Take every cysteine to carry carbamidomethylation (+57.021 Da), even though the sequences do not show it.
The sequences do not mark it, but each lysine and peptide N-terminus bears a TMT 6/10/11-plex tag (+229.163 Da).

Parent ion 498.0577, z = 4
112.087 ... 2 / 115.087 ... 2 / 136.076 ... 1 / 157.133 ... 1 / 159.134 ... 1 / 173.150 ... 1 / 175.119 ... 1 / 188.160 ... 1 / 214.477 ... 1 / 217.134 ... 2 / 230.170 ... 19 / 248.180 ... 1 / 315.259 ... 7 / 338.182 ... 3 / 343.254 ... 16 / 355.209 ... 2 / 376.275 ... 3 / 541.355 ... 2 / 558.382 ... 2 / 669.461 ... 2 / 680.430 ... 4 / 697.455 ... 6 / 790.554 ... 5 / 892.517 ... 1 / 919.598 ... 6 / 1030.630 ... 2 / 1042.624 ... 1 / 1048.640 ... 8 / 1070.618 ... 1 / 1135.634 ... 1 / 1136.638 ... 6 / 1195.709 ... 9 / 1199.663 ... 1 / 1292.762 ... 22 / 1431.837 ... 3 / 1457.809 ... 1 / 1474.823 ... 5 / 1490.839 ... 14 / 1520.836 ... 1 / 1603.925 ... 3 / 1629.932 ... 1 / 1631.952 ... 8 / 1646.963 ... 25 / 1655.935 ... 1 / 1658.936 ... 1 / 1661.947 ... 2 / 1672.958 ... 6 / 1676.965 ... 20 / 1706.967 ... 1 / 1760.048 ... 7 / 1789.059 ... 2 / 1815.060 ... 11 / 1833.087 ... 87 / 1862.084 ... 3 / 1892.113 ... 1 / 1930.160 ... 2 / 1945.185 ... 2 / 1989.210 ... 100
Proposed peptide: IPTRPFEEGKK [near certain, 99%]
PTMs: only the fixed ones | Molecular formula: C83[13C]12H156N19[15N]3O23 | Theoretical neutral mass: 1988.2027 Da | Share of listed intensity explained: 54% | Cleavages seen: 8 of 10 | Protein's organism: Homo sapiens | Neutral mass: 1988.202 Da | Stretches of unproven order: P2-T3, G9-K10
Explained peaks:
  112.087 immonium R-NH3
  230.170 tag ion
  315.259 a1
  343.254 b1
  355.209 int. PTR
  376.275 y1
  541.355 b3
  669.461 a4
  680.430 b4-NH3
  697.455 b4
  790.554 y3
  919.598 y4
  1030.630 y5-H2O
  1042.624 a7
  1048.640 y5
  1070.618 b7
  1195.709 y6
  1199.663 b8
  1292.762 y7
  1431.837 y8-NH3
  1629.932 y10-NH3
  1646.963 y10
  1989.210 p

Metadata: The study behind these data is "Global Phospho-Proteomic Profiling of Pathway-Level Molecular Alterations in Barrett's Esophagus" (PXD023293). The biological source of the sample is Homo sapiens. Experimental condition: material: esophageal biopsy; multiplexed: Barrett's esophagus, paired adjacent normal and non-Barrett's control biopsies. Proteolysis: trypsin. Spectra from Q Exactive HF-X. Fragment peaks have been charge-reduced to 1+ wherever their charge could be determined.